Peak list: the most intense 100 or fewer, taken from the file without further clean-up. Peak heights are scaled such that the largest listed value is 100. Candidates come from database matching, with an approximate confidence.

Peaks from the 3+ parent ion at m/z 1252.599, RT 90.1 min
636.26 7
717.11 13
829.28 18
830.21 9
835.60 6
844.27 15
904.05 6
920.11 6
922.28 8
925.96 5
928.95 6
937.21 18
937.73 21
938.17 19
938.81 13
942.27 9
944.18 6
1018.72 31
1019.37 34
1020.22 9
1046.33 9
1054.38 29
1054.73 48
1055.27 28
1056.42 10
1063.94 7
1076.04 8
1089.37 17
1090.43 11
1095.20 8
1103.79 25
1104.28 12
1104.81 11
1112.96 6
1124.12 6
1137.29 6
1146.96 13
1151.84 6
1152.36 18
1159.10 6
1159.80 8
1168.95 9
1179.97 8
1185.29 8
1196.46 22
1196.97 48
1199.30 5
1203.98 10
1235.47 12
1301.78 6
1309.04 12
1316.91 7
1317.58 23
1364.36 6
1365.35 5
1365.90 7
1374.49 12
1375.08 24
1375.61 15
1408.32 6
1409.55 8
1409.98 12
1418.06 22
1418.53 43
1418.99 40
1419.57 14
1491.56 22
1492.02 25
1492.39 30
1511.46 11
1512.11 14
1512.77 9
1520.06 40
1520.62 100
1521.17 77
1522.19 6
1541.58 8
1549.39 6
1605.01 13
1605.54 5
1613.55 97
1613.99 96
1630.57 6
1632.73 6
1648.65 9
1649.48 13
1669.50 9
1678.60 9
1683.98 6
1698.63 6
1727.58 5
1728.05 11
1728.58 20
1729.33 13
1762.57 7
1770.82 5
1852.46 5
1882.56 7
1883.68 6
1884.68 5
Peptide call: AMVTQWGFSDQLGQVAYGENQQEVFLGHSVSQSK, probability 0.99
Modifications: none
Formula: C165H247N45O54S
Bonds covered: 14 of 33
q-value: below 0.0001
Residues the ladder does not order: A1-V3, T4-Q5, D10-L12, G13-Q14, G18-V24, F25-L26, G27-S29, V30-K34
Identified fragments: 829.28 is y8; 1089.37 is y10; 937.73 is y17^2+; 1019.37 is y18^2+; 1054.73 is y19^2+; 1104.28 is y20^2+; 1196.97 is y22^2+; 1375.08 is y25^2+; 1418.53 is y26^2+; 1492.02 is y27^2+; 1520.62 is y28^2+; 1613.55 is y29^2+; 1076.04 is y29^3+; 1728.05 is y31^2+; 1152.36 is y31^3+; 1648.65 is b15; 1605.01 is b29^2+; 1159.10 is y21-H2O^2+; 1511.46 is y28-H2O^2+; 942.27 is b17^2+ or y9; 1317.58 is y12 or y24^2+; 830.21 is y8 M+1; 1090.43 is y10 M+1

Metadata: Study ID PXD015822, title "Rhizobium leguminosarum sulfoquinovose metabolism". Sample origin: Rhizobium cf. leguminosarum. Sample conditions: material: whole cell lysate; treatment: sulfoquinovose. Digestion was done with trypsin. For these measurements the instrument was LTQ Orbitrap Elite and fragmentation was done by CID. Fragment m/z values are accurate only to about 0.5.